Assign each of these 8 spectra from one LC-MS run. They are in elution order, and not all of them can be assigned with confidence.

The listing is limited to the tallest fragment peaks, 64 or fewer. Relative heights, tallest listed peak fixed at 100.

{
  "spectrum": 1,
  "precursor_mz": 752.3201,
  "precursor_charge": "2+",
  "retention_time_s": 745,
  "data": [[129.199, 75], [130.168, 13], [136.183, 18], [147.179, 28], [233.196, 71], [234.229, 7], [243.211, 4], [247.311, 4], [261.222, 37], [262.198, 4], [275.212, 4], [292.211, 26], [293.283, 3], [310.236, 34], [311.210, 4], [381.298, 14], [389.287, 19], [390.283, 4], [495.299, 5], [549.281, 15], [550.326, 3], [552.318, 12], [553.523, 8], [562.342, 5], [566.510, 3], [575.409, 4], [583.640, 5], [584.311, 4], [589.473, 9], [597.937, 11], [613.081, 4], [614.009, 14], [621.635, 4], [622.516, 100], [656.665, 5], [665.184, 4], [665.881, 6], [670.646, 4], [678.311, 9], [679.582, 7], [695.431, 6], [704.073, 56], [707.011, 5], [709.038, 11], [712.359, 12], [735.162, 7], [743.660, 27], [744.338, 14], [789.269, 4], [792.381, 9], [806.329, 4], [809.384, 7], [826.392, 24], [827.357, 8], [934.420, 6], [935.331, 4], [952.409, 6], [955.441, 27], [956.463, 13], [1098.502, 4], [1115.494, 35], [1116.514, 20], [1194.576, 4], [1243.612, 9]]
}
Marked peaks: 935.331 is b7-NH3
Best match: PYKC[+57.0215]ENC[+57.0215]GNAYK (60%)

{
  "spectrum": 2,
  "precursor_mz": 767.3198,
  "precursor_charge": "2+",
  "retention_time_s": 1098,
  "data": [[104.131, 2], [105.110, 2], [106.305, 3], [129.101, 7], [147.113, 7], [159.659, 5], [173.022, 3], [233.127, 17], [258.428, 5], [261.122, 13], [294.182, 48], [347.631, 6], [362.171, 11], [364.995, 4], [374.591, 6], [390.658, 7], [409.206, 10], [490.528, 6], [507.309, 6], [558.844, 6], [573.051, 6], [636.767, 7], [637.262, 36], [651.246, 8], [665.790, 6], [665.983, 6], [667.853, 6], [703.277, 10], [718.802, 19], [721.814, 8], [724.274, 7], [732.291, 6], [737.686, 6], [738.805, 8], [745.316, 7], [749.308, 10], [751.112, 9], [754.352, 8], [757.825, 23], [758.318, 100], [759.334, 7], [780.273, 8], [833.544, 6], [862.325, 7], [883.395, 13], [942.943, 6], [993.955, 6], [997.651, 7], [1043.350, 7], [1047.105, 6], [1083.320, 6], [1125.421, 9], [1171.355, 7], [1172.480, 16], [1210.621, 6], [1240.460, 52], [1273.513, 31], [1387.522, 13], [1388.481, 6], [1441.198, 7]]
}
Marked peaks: 147.113 is y1 +K, 294.182 is y2 +F, 409.206 is y3 +D, 754.352 is y6 +C[+57.0215]GK, 883.395 is y7 +E, 1172.480 is y9 +C[+57.0215]E, 1273.513 is y10 +T, 637.262 is y10++, 718.802 is y11++ +Y, 261.122 is b2 +PY, 362.171 is b3 +T, 651.246 is b5 +C[+57.0215]E, 780.273 is b6 +E, 1125.421 is b9 +C[+57.0215]GK, 1240.460 is b10 +D, 1387.522 is b11 +F, 129.101 is y1-H2O, 233.127 is a2, 758.318 is prec-H2O++
Best match: PYTC[+57.0215]EEC[+57.0215]GKDFK (99%)
PTMs: carbamidomethylation on C4 and carbamidomethylation on C7; Precursor mass error: -1.6 ppm

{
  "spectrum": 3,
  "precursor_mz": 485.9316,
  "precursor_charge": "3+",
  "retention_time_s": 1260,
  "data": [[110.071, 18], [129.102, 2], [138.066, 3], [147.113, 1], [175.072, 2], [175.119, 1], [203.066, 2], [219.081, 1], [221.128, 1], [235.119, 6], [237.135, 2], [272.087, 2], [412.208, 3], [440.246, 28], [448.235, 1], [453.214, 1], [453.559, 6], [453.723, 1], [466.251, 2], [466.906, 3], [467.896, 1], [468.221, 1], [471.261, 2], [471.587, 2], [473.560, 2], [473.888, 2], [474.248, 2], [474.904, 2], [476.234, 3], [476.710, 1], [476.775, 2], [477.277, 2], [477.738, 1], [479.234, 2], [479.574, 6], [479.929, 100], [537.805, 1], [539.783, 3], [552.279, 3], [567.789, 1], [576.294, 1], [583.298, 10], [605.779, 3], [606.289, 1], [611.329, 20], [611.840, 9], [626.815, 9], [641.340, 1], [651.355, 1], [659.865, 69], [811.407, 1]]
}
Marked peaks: 175.119 is y1 +R, 537.805 is y9++, 659.865 is y11++ +PF, 440.246 is y11+++, 235.119 is b2 +HP, 641.340 is b11++, 651.355 is y11-NH3++, 479.929 is prec-H2O+++, 110.071 is imm. H
Best match: HPFNRNSTILTR (90%)
PTMs: none; Precursor mass error: -0.9 ppm

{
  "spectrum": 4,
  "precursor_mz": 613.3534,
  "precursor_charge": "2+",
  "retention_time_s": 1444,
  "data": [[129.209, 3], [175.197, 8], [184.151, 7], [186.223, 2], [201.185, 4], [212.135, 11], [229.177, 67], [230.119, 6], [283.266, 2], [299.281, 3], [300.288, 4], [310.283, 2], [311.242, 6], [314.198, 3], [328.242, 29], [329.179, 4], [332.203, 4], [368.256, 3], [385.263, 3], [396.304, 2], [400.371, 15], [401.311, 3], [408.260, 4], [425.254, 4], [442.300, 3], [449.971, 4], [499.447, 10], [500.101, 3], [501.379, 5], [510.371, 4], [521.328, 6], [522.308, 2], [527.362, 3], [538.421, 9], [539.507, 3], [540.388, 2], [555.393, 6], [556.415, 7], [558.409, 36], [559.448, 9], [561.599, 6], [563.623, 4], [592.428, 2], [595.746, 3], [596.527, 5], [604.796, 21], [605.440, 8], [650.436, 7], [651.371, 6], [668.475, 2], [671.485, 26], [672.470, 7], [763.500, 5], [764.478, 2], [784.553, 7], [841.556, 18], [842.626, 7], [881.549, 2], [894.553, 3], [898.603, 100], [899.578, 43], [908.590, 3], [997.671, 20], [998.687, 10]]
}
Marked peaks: nothing assigned
Best match: NNVGGLIGTPKR (60%)

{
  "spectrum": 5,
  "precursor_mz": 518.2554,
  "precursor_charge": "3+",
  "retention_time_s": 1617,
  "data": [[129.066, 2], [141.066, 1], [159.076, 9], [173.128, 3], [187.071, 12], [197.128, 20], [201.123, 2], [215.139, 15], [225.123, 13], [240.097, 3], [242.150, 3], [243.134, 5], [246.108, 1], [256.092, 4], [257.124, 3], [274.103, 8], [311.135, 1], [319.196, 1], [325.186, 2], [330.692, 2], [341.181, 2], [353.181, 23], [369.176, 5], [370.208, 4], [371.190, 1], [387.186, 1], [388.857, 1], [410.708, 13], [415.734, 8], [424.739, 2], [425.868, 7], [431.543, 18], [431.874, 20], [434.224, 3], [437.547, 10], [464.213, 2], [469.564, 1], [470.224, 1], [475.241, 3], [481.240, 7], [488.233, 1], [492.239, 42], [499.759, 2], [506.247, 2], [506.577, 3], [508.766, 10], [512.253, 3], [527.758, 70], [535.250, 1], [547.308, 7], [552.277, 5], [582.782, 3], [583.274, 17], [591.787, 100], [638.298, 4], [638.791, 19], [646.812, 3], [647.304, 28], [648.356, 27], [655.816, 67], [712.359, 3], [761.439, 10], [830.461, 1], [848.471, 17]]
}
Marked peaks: 330.692 is y5++, 410.708 is y6++ +C[+57.0215], 492.239 is y7++ +Y, 527.758 is y8++ +A, 591.787 is y9++ +Q, 655.816 is y10++ +Q, 437.547 is y10+++, 712.359 is y11++ +L, 475.241 is y11+++, 243.134 is b2 +EL, 371.190 is b3 +Q, 582.782 is y9-H2O++, 583.274 is y9-NH3++, 646.812 is y10-H2O++, 647.304 is y10-NH3++, 225.123 is b2-H2O, 353.181 is b3-H2O, 481.240 is b4-H2O, 552.277 is b5-H2O, 215.139 is a2, 512.253 is prec-H2O+++, 173.128 is int(LS-CO), 201.123 is int(LS), 242.150 is int(LQ), 257.124 is int(QQ), 370.208 is int(LQQ)
Best match: ELQQAYC[+57.0215]ELSRR (99%)
PTMs: carbamidomethylation on C7; Precursor mass error: -1.3 ppm

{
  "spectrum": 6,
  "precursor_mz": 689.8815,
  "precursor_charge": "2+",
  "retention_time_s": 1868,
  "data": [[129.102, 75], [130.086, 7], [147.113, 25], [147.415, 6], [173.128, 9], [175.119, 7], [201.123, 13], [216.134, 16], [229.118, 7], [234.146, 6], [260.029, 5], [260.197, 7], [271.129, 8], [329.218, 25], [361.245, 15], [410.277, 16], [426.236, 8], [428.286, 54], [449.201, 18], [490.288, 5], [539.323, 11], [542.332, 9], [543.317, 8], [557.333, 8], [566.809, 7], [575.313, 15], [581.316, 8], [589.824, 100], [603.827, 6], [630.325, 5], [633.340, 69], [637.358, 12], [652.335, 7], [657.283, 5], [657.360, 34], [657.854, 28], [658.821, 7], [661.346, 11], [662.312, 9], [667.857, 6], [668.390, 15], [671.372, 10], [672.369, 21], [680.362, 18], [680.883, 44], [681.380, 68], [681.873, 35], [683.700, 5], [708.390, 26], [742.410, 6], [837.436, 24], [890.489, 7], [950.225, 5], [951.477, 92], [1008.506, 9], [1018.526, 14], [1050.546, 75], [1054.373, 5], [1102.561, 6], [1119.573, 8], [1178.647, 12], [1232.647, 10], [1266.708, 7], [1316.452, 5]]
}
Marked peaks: 147.113 is y1 +K, 260.197 is y2 +L, 361.245 is y3 +T, 490.288 is y4 +E, 637.358 is y5 +F, 708.390 is y6 +A, 837.436 is y7 +E, 951.477 is y8 +N, 1050.546 is y9 +V, 1178.647 is y10 +K, 589.824 is y10++, 633.340 is y11++ +S, 201.123 is b2 +LS, 329.218 is b3 +K, 428.286 is b4 +V, 542.332 is b5 +N, 671.372 is b6 +E, 742.410 is b7 +A, 1018.526 is b9 +FE, 1119.573 is b10 +T, 1232.647 is b11 +L, 129.102 is y1-H2O, 130.086 is y1-NH3, 581.316 is y10-NH3++, 410.277 is b4-H2O, 173.128 is a2, 680.883 is prec-H2O++, 216.134 is int(SK), 449.201 is int(AFET), 681.380 is prec-H2O++ isotope
Best match: LSKVNEAFETLK (99%)
PTMs: none; Precursor mass error: -1.4 ppm

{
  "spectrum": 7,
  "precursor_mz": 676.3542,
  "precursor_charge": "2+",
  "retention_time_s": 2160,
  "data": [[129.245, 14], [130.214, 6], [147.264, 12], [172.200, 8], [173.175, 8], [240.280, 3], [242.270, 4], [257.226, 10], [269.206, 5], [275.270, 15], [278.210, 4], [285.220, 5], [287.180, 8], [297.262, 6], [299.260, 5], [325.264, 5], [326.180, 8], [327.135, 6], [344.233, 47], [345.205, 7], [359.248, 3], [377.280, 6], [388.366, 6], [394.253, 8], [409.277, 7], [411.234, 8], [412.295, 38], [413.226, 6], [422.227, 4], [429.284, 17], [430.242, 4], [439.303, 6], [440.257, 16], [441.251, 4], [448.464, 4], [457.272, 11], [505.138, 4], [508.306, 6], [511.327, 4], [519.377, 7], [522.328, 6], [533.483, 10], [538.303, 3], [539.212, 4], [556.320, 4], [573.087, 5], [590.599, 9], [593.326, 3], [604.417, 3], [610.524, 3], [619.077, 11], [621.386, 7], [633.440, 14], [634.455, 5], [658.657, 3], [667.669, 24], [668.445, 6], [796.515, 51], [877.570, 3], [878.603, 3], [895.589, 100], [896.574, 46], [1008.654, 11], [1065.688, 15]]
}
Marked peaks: nothing assigned
Best match: DGNGIVYNMLKK (60%)

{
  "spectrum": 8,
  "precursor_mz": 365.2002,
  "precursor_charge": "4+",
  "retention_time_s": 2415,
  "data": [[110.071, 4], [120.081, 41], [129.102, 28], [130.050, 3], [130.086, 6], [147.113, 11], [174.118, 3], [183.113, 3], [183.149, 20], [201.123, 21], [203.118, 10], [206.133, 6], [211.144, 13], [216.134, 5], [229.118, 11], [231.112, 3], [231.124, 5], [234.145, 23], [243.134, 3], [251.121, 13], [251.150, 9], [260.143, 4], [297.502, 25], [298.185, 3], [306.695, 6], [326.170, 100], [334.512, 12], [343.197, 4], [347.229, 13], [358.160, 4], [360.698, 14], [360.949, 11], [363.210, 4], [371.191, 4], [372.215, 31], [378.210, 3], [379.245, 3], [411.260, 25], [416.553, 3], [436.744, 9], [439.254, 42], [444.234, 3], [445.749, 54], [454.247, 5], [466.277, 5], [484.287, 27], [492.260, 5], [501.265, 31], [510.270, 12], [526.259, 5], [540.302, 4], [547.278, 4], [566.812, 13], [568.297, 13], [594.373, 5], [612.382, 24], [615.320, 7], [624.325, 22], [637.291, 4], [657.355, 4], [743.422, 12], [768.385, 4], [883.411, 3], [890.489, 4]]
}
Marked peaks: 147.113 is y1 +K, 234.145 is y2 +S, 347.229 is y3 +L, 174.118 is y3++, 484.287 is y4 +H, 612.382 is y5 +K, 306.695 is y5++, 743.422 is y6 +M, 372.215 is y6++, 890.489 is y7 +F, 445.749 is y7++, 297.502 is y7+++, 510.270 is y8++ +E, 566.812 is y9++ +L, 378.210 is y9+++, 624.325 is y10++ +D, 416.553 is y10+++, 454.247 is y11+++ +L, 211.144 is b2 +PL, 326.170 is b3 +D, 439.254 is b4 +L, 568.297 is b5 +E, 371.191 is b9+++, 129.102 is y1-H2O, 130.086 is y1-NH3, 216.134 is y2-H2O, 466.277 is y4-H2O, 594.373 is y5-H2O, 298.185 is y5-NH3++, 363.210 is y6-H2O++, 436.744 is y7-H2O++, 501.265 is y8-H2O++, 615.320 is y10-H2O++, 547.278 is b9-H2O++, 183.149 is a2, 411.260 is a4, 540.302 is a5, 360.698 is prec-H2O++++, 183.113 is int(LS-H2O), 201.123 is int(LS), 229.118 is int(LD), 243.134 is int(LE), 251.150 is int(HL), 260.143 is int(MK), 358.160 is int(DLE), 379.245 is int(KHL), 110.071 is imm. H, 120.081 is imm. F, 360.949 is prec-H2O++++ isotope
Best match: PLDLEFMKHLSK (99%)
PTMs: none; Precursor mass error: -2.1 ppm

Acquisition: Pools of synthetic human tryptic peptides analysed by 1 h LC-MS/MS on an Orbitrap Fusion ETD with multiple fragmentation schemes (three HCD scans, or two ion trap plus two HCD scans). The fragmentation method was HCD. The sample consists of synthetic peptides.